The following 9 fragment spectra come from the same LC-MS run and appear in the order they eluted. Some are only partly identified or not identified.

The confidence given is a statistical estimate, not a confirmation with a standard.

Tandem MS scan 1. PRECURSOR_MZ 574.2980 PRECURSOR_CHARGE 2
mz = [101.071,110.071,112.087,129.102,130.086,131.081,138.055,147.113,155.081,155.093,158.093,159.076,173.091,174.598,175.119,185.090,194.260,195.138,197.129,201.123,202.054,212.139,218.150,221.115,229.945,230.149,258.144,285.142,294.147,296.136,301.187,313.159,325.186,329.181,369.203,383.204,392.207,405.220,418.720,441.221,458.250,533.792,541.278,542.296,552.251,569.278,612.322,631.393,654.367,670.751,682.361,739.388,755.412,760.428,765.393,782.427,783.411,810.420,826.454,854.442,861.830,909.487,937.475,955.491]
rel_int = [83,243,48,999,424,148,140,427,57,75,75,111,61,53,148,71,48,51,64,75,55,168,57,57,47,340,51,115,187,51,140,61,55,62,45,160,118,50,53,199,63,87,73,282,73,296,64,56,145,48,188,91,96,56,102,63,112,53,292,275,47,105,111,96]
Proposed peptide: [+27.9949]-RQQQLTAM[+15.9949]K
Reliability: probable
Not ruled out: n/a
Matched intensity: 64%
Matched peaks: 147.113: y1, 294.147: y2, 313.159: b2, 441.221: b3, 569.278: b4, 285.142: b4^2, 682.361: b5, 783.411: b6, 392.207: b6^2, 854.442: b7, 129.102: y1-H2O, 130.086: y1-NH3, 230.149: y2-CH4SO, 301.187: y3-CH4SO, 296.136: b2-NH3, 552.251: b4-NH3, 765.393: b6-H2O, 383.204: b6-H2O^2, 418.720: b7-H2O^2, 937.475: b8-CH4SO, 654.367: a5, 755.412: a6, 826.454: a7, 542.296: parent-CH4SO^2, 101.071: immonium Q, 112.087: immonium R-NH3

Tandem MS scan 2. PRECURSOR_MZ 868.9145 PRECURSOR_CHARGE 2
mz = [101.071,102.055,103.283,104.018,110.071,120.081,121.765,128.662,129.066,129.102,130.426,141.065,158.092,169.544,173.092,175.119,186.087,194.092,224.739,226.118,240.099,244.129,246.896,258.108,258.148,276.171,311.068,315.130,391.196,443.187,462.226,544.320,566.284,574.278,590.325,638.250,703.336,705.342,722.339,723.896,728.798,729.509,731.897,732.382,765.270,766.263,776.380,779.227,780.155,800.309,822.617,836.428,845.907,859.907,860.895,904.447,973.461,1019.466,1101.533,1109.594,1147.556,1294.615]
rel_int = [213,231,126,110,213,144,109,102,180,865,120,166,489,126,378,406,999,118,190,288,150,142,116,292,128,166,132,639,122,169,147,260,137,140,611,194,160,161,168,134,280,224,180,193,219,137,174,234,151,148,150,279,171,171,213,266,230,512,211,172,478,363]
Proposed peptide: NAEQFKDQADKAS[+27.9949]TR
Reliability: likely
Not ruled out: NAEQFKDQADKAST[+27.9949]R (unlikely)
Same sequence; the site is what is uncertain.
Matched peaks (top candidate): 175.119: y1, 276.171: y2, 391.196: y3, 462.226: y4, 590.325: y5, 705.342: y6, 776.380: y7, 904.447: y8, 1019.466: y9, 1147.556: y10, 574.278: y10^2, 1294.615: y11, 186.087: b2, 315.130: b3, 443.187: b4, 703.336: y12-NH3^2, 722.339: b13-H2O^2, 158.092: a2, 859.907: parent-H2O^2, 240.099: EQ-H2O internal, 244.129: KD internal, 258.108: EQ internal, 101.071: immonium Q, 102.055: immonium E, 120.081: immonium F

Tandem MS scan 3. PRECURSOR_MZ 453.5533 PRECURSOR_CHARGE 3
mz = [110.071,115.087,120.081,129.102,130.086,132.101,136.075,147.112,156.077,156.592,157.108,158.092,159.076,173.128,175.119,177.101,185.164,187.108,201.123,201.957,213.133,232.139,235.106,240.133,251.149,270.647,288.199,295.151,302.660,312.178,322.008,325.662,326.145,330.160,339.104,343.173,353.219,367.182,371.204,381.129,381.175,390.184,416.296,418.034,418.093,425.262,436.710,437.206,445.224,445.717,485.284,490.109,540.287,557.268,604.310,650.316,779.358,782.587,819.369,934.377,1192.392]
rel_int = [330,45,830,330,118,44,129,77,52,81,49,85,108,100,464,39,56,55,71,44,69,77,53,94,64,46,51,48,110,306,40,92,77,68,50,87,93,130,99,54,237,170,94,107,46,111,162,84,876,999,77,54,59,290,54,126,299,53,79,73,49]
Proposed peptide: GERVDFDDIHR
Reliability: confident
Not ruled out: n/a
Matched intensity: 36%
Matched peaks: 175.119: y1, 312.178: y2, 156.592: y2^2, 425.262: y3, 213.133: y3^2, 540.287: y4, 270.647: y4^2, 343.173: b3, 557.268: b5, 819.369: b7, 157.108: y1-H2O, 158.092: y1-NH3, 295.151: y2-NH3, 326.145: b3-NH3, 159.076: a2, 371.204: RVD internal, 110.071: immonium H, 120.081: immonium F

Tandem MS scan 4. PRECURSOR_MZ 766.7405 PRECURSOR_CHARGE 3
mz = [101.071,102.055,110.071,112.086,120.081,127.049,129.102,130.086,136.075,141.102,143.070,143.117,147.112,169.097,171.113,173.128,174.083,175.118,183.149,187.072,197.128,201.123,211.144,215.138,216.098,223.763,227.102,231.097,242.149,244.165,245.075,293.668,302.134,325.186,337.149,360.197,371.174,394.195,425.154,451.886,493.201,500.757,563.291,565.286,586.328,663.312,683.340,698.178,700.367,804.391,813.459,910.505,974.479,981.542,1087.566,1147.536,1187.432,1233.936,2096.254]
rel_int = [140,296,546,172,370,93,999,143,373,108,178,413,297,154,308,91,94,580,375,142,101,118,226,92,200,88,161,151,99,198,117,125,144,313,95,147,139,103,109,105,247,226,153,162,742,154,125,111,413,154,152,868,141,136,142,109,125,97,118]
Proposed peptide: unknown

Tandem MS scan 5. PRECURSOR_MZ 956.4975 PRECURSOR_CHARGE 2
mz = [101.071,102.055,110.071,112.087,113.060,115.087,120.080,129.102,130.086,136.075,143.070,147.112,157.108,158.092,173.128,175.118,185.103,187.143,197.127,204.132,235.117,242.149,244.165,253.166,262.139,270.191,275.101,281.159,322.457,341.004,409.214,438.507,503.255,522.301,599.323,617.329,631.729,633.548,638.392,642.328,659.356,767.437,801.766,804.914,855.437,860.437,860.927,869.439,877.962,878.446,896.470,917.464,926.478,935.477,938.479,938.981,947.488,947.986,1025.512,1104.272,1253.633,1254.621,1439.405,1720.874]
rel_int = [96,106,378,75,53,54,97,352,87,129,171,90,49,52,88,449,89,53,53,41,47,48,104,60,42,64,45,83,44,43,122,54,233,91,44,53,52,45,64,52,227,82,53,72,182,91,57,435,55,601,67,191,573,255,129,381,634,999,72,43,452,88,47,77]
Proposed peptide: [+27.9949]-RIQLVEEELDRAQER
Reliability: possible
Not ruled out: n/a
Matched peaks: 175.118: y1, 503.255: y4, 659.356: y5, 185.103: b1, 638.392: b5, 767.437: b6, 896.470: b7, 1025.512: b8, 1253.633: b10, 804.914: b13^2, 869.439: b14^2, 158.092: y1-NH3, 642.328: y5-NH3, 855.437: y14-H2O^2, 281.159: b2-NH3, 409.214: b3-NH3, 522.301: b4-NH3, 860.437: b14-H2O^2, 860.927: b14-NH3^2, 157.108: a1, 270.191: a2, 947.488: parent-H2O^2, 947.986: parent-NH3^2, 242.149: IQ internal, 101.071: immonium Q, 102.055: immonium E, 112.087: immonium R-NH3

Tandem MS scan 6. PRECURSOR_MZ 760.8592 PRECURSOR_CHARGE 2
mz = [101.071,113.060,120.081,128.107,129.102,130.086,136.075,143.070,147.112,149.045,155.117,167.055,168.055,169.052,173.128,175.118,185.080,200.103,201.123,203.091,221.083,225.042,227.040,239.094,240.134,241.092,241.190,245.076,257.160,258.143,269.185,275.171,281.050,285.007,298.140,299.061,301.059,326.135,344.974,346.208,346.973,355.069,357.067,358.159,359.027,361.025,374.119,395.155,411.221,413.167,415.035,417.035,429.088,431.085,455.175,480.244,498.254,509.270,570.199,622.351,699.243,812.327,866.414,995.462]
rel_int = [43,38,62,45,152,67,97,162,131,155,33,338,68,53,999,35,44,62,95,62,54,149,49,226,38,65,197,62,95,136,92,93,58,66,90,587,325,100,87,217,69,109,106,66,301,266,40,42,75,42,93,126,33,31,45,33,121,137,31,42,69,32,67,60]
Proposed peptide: SID[-18.0106]DLEDELYAQK
Reliability: likely
Not ruled out: SIDD[-18.0106]LEDELYAQK (unlikely)
Same sequence; the site is what is uncertain.
Matched peaks (top candidate): 147.112: y1, 275.171: y2, 346.208: y3, 509.270: y4, 622.351: y5, 866.414: y7, 995.462: y8, 201.123: b2, 298.140: b3, 413.167: b4, 129.102: y1-H2O, 130.086: y1-NH3, 257.160: y2-H2O, 258.143: y2-NH3, 395.155: b4-H2O, 173.128: a2, 326.135: ID[-18.0106]D internal, 358.159: DLE internal, 374.119: EDE internal, 455.175: D[-18.0106]DLE internal, 101.071: immonium Q, 136.075: immonium Y

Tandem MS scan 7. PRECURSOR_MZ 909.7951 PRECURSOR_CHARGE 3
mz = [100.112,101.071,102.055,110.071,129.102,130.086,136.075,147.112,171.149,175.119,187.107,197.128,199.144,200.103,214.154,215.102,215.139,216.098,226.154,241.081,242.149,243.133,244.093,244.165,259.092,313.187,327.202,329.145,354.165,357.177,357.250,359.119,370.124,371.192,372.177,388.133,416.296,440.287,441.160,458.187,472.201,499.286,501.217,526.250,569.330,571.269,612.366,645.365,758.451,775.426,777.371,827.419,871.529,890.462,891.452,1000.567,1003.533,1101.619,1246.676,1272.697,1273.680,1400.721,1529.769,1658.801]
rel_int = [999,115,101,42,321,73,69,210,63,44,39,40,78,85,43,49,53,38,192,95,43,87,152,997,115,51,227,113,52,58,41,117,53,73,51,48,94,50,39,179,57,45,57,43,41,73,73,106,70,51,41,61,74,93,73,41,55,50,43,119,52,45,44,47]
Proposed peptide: no peptide assigned

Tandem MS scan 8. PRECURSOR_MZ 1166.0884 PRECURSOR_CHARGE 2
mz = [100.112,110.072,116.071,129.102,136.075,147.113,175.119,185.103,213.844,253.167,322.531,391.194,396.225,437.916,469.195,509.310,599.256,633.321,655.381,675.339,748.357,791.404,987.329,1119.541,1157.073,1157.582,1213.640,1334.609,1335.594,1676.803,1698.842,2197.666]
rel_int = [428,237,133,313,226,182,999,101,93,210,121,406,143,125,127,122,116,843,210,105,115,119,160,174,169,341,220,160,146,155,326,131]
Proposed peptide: IRE[+14.0157]LETQISELQEDLESER
Reliability: unlikely
Not ruled out: n/a
Matched peaks: 175.119: y1, 391.194: y3, 633.321: y5, 748.357: y6, 1334.609: y11, 1676.803: y14, 655.381: b5, 1213.640: b10, 1698.842: b14, 253.167: b2-NH3, 396.225: b3-NH3, 509.310: b4-NH3, 1157.073: parent-H2O^2, 1157.582: parent-NH3^2

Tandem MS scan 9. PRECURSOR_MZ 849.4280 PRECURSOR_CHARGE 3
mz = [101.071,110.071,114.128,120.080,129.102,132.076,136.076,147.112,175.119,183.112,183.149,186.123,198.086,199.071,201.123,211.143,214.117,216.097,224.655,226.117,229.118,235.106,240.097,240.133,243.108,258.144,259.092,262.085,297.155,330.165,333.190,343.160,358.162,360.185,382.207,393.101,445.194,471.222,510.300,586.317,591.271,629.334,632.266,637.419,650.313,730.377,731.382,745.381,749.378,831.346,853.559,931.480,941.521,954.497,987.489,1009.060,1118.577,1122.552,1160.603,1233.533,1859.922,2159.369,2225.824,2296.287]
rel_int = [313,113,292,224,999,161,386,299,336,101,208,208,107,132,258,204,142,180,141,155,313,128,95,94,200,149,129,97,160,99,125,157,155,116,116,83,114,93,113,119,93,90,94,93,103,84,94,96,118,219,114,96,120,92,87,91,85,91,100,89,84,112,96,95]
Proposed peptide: IDNQSQPLGNKVEMEIVNM[+15.9949]LEK with an M+1 precursor
Reliability: probable
Not ruled out: n/a
Matched intensity: 30%
Matched peaks: 147.112: y1, 650.313: y5, 749.378: y6, 1122.552: y9, 229.118: b2, 343.160: b3, 471.222: b4, 129.102: y1-H2O, 258.144: y2-H2O, 586.317: y5-CH4SO, 201.123: a2, 101.071: immonium Q

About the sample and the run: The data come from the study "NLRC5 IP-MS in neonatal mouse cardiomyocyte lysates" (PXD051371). Sample source (organism): Mus musculus. Neonatal mouse cardiomyocyte lysates were immunoprecipitated with an anti-NLRC5 antibody or control IgG to identify NLRC5-interacting proteins. Runs appear to come from two cell conditions, likely a negative control and NLRC5 overexpression. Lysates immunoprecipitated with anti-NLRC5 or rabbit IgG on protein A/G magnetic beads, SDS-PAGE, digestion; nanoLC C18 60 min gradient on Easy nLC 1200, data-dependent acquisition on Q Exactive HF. Digestion enzyme: trypsin. Instrument used: Q Exactive HF. Fragmentation used: HCD.